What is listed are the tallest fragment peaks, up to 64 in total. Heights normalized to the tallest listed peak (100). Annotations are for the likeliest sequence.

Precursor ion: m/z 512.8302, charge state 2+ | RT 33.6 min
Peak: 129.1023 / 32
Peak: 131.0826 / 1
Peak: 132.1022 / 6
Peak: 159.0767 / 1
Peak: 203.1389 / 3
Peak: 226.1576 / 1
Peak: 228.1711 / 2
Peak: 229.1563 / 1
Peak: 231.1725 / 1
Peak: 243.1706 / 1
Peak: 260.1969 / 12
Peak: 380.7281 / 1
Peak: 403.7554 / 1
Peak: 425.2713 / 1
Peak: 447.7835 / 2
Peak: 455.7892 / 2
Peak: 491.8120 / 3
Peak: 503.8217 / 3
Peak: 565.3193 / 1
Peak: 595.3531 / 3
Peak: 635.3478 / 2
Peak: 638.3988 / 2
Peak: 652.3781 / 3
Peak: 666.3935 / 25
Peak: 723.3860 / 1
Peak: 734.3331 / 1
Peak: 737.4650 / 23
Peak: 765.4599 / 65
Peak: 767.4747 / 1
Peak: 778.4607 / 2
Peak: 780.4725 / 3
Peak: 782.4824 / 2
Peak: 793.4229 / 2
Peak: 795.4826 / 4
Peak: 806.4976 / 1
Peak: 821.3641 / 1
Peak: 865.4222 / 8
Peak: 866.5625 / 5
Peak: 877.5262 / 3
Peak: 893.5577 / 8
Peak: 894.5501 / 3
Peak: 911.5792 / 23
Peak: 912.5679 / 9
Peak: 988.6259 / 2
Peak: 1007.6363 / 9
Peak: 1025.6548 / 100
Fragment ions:
* 765.4599 = b7
* 666.3935 = b6
* 911.5792 = y8
* 737.4650 = a7
* 260.1969 = y2
* 893.5577 = b8
* 132.1022 = y1
* 652.3781 = internal-PREVAV
* 503.8217 = prec-H2O²⁺
* 894.5501 = y8-NH3
* 595.3531 = b5
* 638.3988 = a6
* 243.1706 = y2-NH3
Top candidate: IPREVAVKL
Confidence: 99%
Elemental formula: C47H85N13O12 | Calculated monoisotopic mass: 1023.6441 Da | Bond coverage: 5 of 8 | Source protein: Sacsin (SACS, Q9NZJ4) | Residues: 2488-2496 | Taxon: Homo sapiens | Neutral mass: 1023.646 Da

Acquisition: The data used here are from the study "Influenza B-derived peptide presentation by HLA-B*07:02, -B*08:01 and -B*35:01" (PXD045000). This sample is of Homo sapiens origin. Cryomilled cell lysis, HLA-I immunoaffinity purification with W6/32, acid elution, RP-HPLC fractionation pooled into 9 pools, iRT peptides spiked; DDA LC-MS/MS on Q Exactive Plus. Enzyme field: none; sample not digested.